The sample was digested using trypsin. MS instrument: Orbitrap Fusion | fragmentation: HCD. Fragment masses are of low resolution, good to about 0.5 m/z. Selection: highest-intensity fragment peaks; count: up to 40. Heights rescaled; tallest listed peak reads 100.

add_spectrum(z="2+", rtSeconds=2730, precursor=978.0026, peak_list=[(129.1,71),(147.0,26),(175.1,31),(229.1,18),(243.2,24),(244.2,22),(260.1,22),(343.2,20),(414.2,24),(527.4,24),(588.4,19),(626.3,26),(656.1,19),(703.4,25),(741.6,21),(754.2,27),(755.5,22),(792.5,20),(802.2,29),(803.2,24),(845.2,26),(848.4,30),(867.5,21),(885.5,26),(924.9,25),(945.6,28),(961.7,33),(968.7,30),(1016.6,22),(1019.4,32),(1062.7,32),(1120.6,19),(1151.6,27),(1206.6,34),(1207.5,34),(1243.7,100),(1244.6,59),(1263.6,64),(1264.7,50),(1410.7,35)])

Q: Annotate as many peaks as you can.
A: y1 +R at 175.1, y5 at 626.3, y6 +K at 754.2, y7 +L at 867.5, y10 +PEL at 1206.6, y11 +G at 1263.6, y12 +F at 1410.7, y13^2 +A at 741.6, y15^2 +LT at 848.4, b3 +SGD at 260.1, y2-17 at 229.1, y3-17 at 343.2, b6-18 at 527.4, y11 iso1 at 1264.7

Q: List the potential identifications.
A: SGDLTAFGPELLKEHNAR [firm, 99%]

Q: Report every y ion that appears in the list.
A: y1, y5, y6, y7, y10, y11, y12, y13 and y15.

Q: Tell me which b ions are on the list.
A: b3.

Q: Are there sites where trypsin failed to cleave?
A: The enzyme failed to cut after K13, giving a count of 1.

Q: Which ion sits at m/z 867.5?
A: m/z 867.5 corresponds to y7, i.e. the last 7 residues (LKEHNAR), charge 1+.